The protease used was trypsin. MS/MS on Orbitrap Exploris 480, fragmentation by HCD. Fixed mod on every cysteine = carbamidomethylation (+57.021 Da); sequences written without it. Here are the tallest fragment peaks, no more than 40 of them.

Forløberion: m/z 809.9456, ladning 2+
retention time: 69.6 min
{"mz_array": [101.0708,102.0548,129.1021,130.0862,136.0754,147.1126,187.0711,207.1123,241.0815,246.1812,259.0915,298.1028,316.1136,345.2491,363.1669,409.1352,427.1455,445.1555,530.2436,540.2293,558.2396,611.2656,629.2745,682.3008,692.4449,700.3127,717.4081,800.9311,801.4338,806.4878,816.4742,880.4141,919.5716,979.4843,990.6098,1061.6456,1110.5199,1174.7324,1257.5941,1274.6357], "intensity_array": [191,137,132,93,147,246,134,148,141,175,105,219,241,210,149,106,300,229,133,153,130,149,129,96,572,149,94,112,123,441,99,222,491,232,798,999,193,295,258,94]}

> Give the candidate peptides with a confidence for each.
EGEELAALNPHIVVK
Reliability: 0.99

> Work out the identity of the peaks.
1061.65,y10
990.61,y9
692.44,y6
919.57,y8
806.49,y7
427.15,b4-H2O
1174.73,y11
147.11,y1
316.11,b3
445.16,b4
298.10,b3-H2O
345.25,y3
246.18,y2
540.23,b5-H2O
700.31,b7
611.27,b6-H2O
241.08,EE-H2O internal
102.05,a1
187.07,b2
530.24,a5
129.10,y1-H2O
558.24,b5
629.27,b6
801.43,parent-NH3++
800.93,parent-H2O++
259.09,EE internal
682.30,b7-H2O
1274.64,b12
130.09,y1-NH3
Probably co-isolated: AYQFMVDNGYNAVK/2 at m/z 810.38, with b3 363.17, y8 880.41, y9 979.48, y10 1110.52, y11 1257.59